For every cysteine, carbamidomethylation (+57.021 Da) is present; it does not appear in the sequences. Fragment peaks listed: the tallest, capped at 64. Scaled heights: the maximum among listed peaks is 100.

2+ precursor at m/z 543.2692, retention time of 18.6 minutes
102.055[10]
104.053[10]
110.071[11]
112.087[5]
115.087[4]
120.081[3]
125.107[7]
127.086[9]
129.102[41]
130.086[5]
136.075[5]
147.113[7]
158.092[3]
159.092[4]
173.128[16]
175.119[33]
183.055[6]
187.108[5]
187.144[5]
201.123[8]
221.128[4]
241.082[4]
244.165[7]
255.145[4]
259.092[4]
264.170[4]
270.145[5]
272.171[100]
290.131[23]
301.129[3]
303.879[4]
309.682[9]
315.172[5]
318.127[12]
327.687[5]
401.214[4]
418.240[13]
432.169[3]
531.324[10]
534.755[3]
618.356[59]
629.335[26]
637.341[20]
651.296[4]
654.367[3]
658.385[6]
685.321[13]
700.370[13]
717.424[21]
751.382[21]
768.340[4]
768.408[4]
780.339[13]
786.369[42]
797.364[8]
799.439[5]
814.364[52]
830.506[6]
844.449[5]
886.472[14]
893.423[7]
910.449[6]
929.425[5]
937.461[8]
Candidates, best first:
* MWNPREPR [0.98]
Mods: none
Molecular formula: C47H72N16O12S
Error: +0.2 ppm
Share of listed intensity explained: 49%
Backbone bonds with an ion: 5 of 7
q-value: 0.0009
Organism: Homo sapiens
Measured neutral mass: 1084.524 Da
Residues the ladder does not order: M1-W2, P4-R5
Labelled peaks:
102.055[10] [immonium E]
104.053[10] [immonium M]
110.071[11] [n/a]
112.087[5] [immonium R-NH3]
115.087[4] [n/a]
120.081[3] [n/a]
125.107[7] [n/a]
127.086[9] [n/a]
129.102[41] [n/a]
130.086[5] [n/a]
136.075[5] [n/a]
147.113[7] [n/a]
158.092[3] [y1-NH3]
159.092[4] [immonium W]
173.128[16] [n/a]
175.119[33] [y1]
183.055[6] [n/a]
187.108[5] [n/a]
187.144[5] [n/a]
201.123[8] [n/a]
221.128[4] [n/a]
241.082[4] [n/a]
244.165[7] [n/a]
255.145[4] [y2-NH3]
259.092[4] [n/a]
264.170[4] [n/a]
270.145[5] [n/a]
272.171[100] [y2]
290.131[23] [a2]
301.129[3] [int WN]
303.879[4] [n/a]
309.682[9] [n/a]
315.172[5] [n/a]
318.127[12] [b2]
327.687[5] [y5²⁺]
401.214[4] [y3]
418.240[13] [n/a]
432.169[3] [b3]
531.324[10] [n/a]
534.755[3] [parent-NH3²⁺]
618.356[59] [n/a]
629.335[26] [n/a]
637.341[20] [y5-NH3]
651.296[4] [n/a]
654.367[3] [y5]
658.385[6] [n/a]
685.321[13] [b5]
700.370[13] [n/a]
717.424[21] [n/a]
751.382[21] [y6-NH3]
768.340[4] [n/a]
768.408[4] [y6]
780.339[13] [n/a]
786.369[42] [a6]
797.364[8] [n/a]
799.439[5] [n/a]
814.364[52] [b6]
830.506[6] [n/a]
844.449[5] [n/a]
886.472[14] [n/a]
893.423[7] [n/a]
910.449[6] [n/a]
929.425[5] [n/a]
937.461[8] [y7-NH3]

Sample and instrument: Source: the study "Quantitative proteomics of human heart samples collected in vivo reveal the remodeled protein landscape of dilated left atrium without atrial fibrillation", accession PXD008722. The sample is from Homo sapiens. Sample conditions: material: right atrium biopsy; clinical group: mitral valve regurgitation; fraction: 2. The digest was prepared with trypsin. Acquisition: HCD on Q Exactive.